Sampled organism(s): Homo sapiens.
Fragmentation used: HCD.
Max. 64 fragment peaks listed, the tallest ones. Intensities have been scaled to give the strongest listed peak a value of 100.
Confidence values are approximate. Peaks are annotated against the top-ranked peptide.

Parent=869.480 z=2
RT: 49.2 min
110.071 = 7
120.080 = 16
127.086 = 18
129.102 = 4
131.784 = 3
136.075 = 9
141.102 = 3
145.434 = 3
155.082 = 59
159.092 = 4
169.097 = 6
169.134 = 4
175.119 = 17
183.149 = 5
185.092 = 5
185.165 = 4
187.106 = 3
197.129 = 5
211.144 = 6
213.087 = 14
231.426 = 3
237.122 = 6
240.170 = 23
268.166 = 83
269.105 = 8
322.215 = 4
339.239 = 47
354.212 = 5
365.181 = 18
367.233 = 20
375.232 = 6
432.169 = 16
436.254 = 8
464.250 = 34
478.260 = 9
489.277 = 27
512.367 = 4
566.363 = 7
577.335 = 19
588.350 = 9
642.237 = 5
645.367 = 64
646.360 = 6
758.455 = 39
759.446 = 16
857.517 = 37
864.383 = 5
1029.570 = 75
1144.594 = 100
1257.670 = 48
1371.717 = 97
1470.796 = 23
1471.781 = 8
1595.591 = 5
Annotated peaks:
y1 +R 175.119
y3 +SL 375.232
y4 +N 489.277
y5 +V 588.350
y6 +G 645.367
y7 +I 758.455
y8 +V 857.517
y10 +GD 1029.570
y11 +D 1144.594
y12 +L 1257.670
y13 +N 1371.717
y14 +V 1470.796
b2 +GP 155.082
b3 +L 268.166
b4 +V 367.233
y9-NH3^2+ 478.260
b5-NH3 464.250
b6-NH3 577.335
a2 127.086
a3 240.170
a4 339.239
int. PL-CO 183.149
int. PL 211.144
Best candidate: GPLVNLDGDVIGVNSLR
Estimated confidence: secure
Modifications: none
Formula: C75H128N22O25
Theoretical neutral mass: 1736.9421 Da
Share of listed intensity explained: 80%
Bonds covered: 13 of 16
Protein: Serine protease HTRA4 (HTRA4, P83105)
Residues: 328-344
Order not fixed by the main ion series: G1-P2, G8-D9, S15-L16